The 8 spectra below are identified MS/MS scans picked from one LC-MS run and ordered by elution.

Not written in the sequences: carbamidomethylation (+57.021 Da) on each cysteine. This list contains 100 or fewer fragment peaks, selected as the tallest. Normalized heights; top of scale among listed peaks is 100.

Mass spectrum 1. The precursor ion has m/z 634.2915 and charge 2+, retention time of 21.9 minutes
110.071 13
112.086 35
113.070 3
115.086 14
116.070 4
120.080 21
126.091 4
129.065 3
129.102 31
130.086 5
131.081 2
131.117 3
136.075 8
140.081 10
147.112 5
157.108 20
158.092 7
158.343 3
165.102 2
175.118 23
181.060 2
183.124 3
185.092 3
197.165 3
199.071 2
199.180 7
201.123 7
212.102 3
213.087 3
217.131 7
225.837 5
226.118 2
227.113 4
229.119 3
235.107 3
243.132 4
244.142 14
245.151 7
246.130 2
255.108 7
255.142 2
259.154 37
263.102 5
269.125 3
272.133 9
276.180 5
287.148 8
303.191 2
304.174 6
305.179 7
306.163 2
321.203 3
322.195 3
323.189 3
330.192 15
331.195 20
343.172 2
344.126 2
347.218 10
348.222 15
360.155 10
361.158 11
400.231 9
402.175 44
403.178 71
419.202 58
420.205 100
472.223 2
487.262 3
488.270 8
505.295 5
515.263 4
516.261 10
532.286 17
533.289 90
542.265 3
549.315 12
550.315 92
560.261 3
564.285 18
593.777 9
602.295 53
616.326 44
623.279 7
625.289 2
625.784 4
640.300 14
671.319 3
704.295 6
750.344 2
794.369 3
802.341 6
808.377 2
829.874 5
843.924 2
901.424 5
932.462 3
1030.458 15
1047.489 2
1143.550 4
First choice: RDM(ox)VADFQNR, 90%
Fragment assignments:
- p-CH4SO++, 602.295
- immonium R-NH3, 112.086
- y1, 175.118
- immonium F, 120.080
- y1-H2O, 157.108
- y4, 564.285
- b6-CH4SO, 640.300
- b2, 272.133
- b2-NH3, 255.108
- y1-NH3, 158.092
- b6, 704.295
- p-NH3++, 625.784
- p-H2O++, 625.289
- y6, 750.344

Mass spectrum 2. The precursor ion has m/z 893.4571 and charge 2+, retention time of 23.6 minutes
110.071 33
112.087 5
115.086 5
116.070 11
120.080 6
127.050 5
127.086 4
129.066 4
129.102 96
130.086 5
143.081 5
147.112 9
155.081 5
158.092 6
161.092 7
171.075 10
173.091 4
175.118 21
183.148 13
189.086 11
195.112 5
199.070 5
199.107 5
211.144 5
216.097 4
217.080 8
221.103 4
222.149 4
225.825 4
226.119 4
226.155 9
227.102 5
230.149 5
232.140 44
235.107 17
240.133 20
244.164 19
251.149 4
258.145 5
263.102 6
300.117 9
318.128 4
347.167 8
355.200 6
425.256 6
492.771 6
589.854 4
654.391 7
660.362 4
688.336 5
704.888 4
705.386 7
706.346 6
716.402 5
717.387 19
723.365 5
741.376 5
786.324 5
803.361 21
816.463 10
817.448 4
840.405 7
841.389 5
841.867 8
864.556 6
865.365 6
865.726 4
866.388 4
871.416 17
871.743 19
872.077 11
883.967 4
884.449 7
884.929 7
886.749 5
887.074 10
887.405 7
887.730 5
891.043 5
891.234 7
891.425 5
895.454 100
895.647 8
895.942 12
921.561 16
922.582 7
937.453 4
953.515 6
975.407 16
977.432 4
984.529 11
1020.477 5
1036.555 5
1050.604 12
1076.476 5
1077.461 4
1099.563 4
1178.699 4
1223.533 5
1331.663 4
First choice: DFTDEKEGPITKHIR, 99%
Fragment assignments:
- immonium H, 110.071
- y1, 175.118
- a2, 235.107
- y8, 921.561
- y9, 1050.604
- p-H2O++, 884.449
- y1-NH3, 158.092
- y3, 425.256
- b2, 263.102
- b7, 865.365
- immonium F, 120.080
- immonium R-NH3, 112.087
- y10, 1178.699
- y10++, 589.854

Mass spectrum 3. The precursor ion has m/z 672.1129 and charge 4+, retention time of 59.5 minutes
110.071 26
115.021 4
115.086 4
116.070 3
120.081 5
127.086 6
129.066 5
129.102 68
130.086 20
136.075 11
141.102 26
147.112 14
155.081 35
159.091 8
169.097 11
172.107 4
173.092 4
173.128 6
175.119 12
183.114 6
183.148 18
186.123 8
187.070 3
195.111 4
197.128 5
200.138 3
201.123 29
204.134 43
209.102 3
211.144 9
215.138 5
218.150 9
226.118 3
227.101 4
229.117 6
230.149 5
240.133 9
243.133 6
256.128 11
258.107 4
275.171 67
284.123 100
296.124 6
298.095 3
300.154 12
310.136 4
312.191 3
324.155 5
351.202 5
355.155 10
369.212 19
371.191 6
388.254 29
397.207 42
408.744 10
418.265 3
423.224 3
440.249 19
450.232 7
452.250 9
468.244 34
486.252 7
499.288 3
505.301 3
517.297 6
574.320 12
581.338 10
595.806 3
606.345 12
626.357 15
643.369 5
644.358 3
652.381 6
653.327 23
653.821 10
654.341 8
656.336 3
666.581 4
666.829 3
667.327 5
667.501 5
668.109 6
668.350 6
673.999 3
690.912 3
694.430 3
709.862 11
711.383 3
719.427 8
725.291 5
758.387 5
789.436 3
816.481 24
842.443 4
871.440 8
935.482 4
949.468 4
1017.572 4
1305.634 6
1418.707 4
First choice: DLQCHAPVRLDLPPEKPLTSSLAK, 99%
Fragment assignments:
- y1-H2O, 129.102
- a2, 201.123
- immonium H, 110.071
- y8, 816.481
- y1-NH3, 130.086
- y1, 147.112
- y6, 606.345
- b12++, 709.862
- int PVRLD, 581.338
- y8++, 408.744
- int PPEK, 452.250
- y2, 218.150
- b15++, 871.440
- y7, 719.427
- int PLTSS, 486.252
- b11, 1305.634
- b2, 229.117
- int PPE, 324.155
- b13++, 758.387
- b12, 1418.707
- b16++, 935.482
- y5, 505.301
- b17+++, 656.336
- int PLT, 312.191
- y14+++, 499.288
- int DLPP, 423.224
- y13++, 690.912
- y2-H2O, 200.138
- y4, 418.265
- b10++, 595.806

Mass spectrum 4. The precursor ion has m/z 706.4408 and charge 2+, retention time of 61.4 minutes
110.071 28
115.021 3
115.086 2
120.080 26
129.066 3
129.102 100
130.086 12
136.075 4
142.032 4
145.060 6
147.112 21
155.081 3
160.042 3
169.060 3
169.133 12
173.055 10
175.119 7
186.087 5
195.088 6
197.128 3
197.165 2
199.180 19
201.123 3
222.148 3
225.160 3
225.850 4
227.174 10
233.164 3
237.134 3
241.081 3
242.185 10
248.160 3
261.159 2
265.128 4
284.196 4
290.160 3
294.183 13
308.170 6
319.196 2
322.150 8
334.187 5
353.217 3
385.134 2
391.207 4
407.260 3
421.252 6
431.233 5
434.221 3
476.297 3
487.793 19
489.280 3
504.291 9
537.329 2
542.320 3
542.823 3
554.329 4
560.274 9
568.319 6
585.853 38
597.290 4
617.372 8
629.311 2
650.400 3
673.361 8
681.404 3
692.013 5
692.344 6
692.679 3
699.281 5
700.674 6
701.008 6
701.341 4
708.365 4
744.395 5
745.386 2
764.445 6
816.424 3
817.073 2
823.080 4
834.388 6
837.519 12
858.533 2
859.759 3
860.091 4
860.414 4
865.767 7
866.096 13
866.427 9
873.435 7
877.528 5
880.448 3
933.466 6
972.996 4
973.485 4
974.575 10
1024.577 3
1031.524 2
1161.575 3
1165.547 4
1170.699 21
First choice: LKPVHGLIFLFK, 99%
Fragment assignments:
- y1-H2O, 129.102
- y10++, 585.853
- immonium H, 110.071
- immonium F, 120.080
- y1, 147.112
- y10, 1170.699
- y8++, 487.793
- y2, 294.183
- y7, 837.519
- y1-NH3, 130.086
- b2, 242.185
- y8, 974.575
- int PVHGL, 504.291
- int PVHGLI, 617.372
- int HGL, 308.170
- int HGLI, 421.252
- int PVH, 334.187
- int PVHG, 391.207
- y4, 554.329
- int GLI, 284.196
- y3, 407.260
- b2-NH3, 225.160
- y9++, 537.329

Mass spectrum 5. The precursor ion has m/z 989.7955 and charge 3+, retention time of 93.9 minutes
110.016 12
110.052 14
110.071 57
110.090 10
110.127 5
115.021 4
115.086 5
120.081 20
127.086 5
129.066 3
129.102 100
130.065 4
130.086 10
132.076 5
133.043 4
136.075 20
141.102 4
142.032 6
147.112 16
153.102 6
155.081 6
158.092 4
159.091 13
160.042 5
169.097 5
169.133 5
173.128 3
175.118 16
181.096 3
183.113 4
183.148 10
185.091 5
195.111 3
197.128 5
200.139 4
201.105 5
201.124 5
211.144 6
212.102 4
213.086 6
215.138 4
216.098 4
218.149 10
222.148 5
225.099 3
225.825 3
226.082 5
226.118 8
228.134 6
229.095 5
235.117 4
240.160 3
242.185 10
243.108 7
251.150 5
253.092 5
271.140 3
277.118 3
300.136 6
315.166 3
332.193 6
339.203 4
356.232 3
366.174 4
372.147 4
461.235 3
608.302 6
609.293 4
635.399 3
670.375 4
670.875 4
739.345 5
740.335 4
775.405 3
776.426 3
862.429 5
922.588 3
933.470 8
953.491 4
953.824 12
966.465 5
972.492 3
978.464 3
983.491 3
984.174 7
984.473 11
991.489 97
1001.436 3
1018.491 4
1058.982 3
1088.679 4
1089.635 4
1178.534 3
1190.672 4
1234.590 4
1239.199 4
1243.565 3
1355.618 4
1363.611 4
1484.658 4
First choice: LKNQEYETLDHLECDLNLMFENAK, 90%
Fragment assignments:
- y1-H2O, 129.102
- immonium H, 110.071
- immonium F, 120.081
- immonium Y, 136.075
- y1, 147.112
- y1-NH3, 130.086
- b2, 242.185
- y2, 218.149
- y5, 608.302
- y3, 332.193
- y6, 739.345
- y8, 966.465
- y2-NH3, 201.124
- b10-NH3++, 609.293
- y2-H2O, 200.139
- immonium C(cam), 133.043
- b10, 1234.590
- y22++, 1363.611
- b3-NH3, 339.203
- int LDH, 366.174
- y3-NH3, 315.166
- b3, 356.232
- y4, 461.235

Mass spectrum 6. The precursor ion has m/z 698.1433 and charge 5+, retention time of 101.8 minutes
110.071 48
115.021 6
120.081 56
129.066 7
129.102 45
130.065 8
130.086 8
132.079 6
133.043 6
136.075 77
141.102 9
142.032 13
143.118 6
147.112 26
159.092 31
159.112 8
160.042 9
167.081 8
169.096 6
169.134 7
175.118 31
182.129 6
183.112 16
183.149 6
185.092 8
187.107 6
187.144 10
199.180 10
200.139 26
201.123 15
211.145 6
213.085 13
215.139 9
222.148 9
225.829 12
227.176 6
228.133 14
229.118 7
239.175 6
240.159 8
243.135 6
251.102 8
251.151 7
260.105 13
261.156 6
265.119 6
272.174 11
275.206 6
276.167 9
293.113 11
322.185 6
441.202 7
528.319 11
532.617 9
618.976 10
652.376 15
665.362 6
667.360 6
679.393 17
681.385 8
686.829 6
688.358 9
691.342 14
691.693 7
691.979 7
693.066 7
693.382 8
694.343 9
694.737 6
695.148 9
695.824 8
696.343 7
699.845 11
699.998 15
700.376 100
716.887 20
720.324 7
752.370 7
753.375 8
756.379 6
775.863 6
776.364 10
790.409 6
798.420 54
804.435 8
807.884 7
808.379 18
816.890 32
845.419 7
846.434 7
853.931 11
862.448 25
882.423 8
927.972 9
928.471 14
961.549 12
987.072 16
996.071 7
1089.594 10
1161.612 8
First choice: QVLDNLTM(ox)EKSDLEMQYETLQEELMALKK, 90%
Fragment assignments:
- immonium Y, 136.075
- y13++, 798.420
- y1-H2O, 129.102
- b14++, 816.890
- y1, 147.112
- a2, 200.139
- y14++, 862.448
- y12++, 716.887
- b14-NH3++, 808.379
- y11++, 652.376
- b2, 228.133
- y15++ isotope, 928.471
- y8, 961.549
- y14-NH3++, 853.931
- y9, 1089.594
- y15+++, 618.976
- y15++, 927.972
- y13+++, 532.617
- y1-NH3, 130.086
- b12++, 695.824
- b15++, 882.423
- b14-H2O++, 807.884
- b13++, 752.370
- y2, 275.206
- b6-H2O, 665.362
- p-NH3^5, 694.737
- b12-H2O++, 686.829

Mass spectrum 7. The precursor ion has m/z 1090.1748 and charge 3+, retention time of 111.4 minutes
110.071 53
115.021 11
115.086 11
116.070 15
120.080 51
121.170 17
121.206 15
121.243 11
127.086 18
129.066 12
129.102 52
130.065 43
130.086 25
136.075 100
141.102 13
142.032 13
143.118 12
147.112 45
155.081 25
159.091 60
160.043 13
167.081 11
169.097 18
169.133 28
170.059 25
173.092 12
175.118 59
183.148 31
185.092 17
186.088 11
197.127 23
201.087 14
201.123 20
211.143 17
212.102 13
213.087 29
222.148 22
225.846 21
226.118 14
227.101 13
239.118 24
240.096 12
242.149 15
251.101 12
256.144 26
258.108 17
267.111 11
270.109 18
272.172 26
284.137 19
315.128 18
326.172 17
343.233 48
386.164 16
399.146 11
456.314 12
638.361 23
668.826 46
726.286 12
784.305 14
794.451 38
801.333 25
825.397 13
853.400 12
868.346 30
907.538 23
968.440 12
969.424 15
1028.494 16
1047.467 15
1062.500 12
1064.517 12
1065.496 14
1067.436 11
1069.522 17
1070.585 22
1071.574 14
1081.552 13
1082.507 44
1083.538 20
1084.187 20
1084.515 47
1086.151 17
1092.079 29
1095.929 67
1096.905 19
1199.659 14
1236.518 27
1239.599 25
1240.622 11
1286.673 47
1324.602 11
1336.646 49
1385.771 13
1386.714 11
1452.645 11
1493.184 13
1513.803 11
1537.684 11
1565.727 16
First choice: WPPDETGEYYM(ox)LQEQVSEYLGVTSFKR, 90%
Fragment assignments:
- immonium Y, 136.075
- immonium W, 159.091
- y1, 175.118
- immonium F, 120.080
- p-NH3+++, 1084.515
- y11, 1286.673
- y7, 794.451
- a2, 256.144
- y5, 638.361
- y8, 907.538
- y9, 1070.585
- p-H2O+++, 1084.187
- b2, 284.137
- int QEQ, 386.164
- y10, 1199.659
- y25++, 1493.184
- y13, 1513.803

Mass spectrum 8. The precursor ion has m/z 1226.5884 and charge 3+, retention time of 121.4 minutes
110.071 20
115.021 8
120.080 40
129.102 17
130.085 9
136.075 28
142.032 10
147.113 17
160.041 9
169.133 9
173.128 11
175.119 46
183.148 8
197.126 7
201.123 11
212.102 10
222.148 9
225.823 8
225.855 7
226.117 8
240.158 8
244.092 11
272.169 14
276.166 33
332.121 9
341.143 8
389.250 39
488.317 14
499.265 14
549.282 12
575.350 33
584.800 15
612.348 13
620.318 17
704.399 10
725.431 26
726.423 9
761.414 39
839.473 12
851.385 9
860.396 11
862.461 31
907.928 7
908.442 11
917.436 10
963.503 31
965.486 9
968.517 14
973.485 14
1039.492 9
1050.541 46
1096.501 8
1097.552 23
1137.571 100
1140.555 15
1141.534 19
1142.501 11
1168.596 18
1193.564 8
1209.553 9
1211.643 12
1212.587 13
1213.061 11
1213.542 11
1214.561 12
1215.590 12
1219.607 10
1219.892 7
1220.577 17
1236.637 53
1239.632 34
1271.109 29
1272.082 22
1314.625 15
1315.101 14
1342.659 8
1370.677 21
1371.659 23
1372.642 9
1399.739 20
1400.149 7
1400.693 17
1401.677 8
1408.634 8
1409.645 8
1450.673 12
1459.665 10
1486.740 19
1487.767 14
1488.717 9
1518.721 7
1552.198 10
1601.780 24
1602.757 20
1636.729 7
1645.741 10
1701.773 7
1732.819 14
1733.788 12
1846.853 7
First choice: RNVELINEEAAMFDSLLMDSYVSSTTGESVITR, 99%
Fragment assignments:
- y11, 1137.571
- y12, 1236.637
- y1, 175.119
- y10, 1050.541
- immonium F, 120.080
- y7, 761.414
- y3, 389.250
- b11, 1239.632
- y5, 575.350
- y2, 276.166
- y8, 862.461
- y9, 963.503
- b22++, 1271.109
- immonium Y, 136.075
- b6, 725.431
- y15, 1601.780
- b9, 1097.552
- b12, 1370.677
- y14, 1486.740
- b10, 1168.596
- p-H2O+++, 1220.577
- b11++, 620.318
- b23++, 1314.625
- b10++, 584.800
- b17++, 973.485
- b8, 968.517
- y4, 488.317
- y16, 1732.819
- b4, 499.265
- b5, 612.348
- b9++, 549.282
- b7, 839.473
- b26-NH3++, 1450.673
- a11, 1211.643
- int SL-CO, 173.128
- b21-NH3++, 1213.061
- int NE, 244.092
- int SL, 201.123
- b16-NH3++, 908.442
- b15++, 860.396
- y6, 704.399
- y12-NH3, 1219.607
- b28++, 1552.198
- b15-H2O++, 851.385
- b15-H2O, 1701.773
- b16-H2O++, 907.928
- b25-NH3++, 1400.149
- b30-NH3++, 1636.729

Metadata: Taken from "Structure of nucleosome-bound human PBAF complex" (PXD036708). The sample analysed here came from Homo sapiens. Recorded for this sample: strain: Expi293F; material: purified recombinant PBAF complex bound to acetylated nucleosome; treatment: DSS cross-linking with ADP-BeF3. The proteins were cleaved with trypsin. Which instrument and fragmentation? Q Exactive and HCD.